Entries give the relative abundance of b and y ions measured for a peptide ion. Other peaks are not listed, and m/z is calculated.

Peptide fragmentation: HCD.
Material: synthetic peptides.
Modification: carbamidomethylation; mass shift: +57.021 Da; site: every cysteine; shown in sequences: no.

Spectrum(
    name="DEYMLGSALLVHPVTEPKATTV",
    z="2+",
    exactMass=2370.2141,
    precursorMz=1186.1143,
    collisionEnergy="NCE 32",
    mz=np.array([110.071, 219.134, 245.077, 408.140, 519.314, 539.181, 590.322, 616.366, 652.265, 709.286, 745.409, 752.940, 788.459, 796.318, 831.975, 846.457, 860.486, 867.355, 917.028, 945.525, 980.439, 982.548, 1026.527, 1042.578, 1064.080, 1077.051, 1093.523, 1179.637, 1192.592, 1278.705, 1329.651, 1391.789, 1504.873, 1719.964]),
    I=np.array([20, 40, 410, 999, 30, 310, 20, 470, 130, 70, 50, 20, 20, 70, 20, 60, 70, 90, 30, 30, 120, 20, 60, 380, 30, 20, 70, 250, 30, 110, 90, 70, 40, 20]),
    annotation=["Imm-H", "y2+", "b2+", "b3+", "y5+", "b4+", "y11++", "y6+", "b5+", "b6+", "y7+", "y14++", "y15++", "b7+", "y16++", "y8+", "y17++", "b8+", "y18++", "y9+", "b9+", "y19++", "b19++", "y10+", "y20++", "b20++", "b10+", "y11+", "b11+", "y12+", "b12+", "y13+", "y14+", "y17+"]
)

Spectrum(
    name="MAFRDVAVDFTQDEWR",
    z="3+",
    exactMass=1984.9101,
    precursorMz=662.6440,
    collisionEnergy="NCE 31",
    mz=np.array([175.119, 203.085, 311.144, 360.679, 361.198, 396.197, 417.691, 445.731, 490.241, 503.245, 506.254, 605.268, 621.281, 627.303, 720.350, 733.326, 791.387, 834.374, 890.455, 927.942, 981.442, 1005.482, 1096.469, 1152.551, 1195.538]),
    I=np.array([330, 70, 50, 50, 460, 80, 40, 50, 330, 100, 60, 549, 150, 60, 310, 669, 999, 719, 340, 90, 320, 979, 360, 90, 40]),
    annotation=["y1+", "b2+", "b5++", "b6++", "y2+", "b7++", "y6++", "b8++", "y3+", "b9++", "b4+", "y4+", "b5+", "b11++", "b6+", "y5+", "b7+", "y6+", "b8+", "y15++", "y7+", "b9+", "y8+", "b10+", "y9+"]
)

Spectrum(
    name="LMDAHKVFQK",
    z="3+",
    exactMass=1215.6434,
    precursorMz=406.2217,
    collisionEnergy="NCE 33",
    mz=np.array([147.113, 245.132, 261.158, 275.171, 393.735, 422.240, 429.253, 486.767, 521.308, 552.287, 649.403, 786.462, 857.499, 972.526]),
    I=np.array([999, 80, 80, 200, 669, 549, 549, 569, 619, 779, 639, 290, 160, 130]),
    annotation=["y1+", "b2+", "y4++", "y2+", "y6++", "y3+", "y7++", "y8++", "y4+", "y9++", "y5+", "y6+", "y7+", "y8+"]
)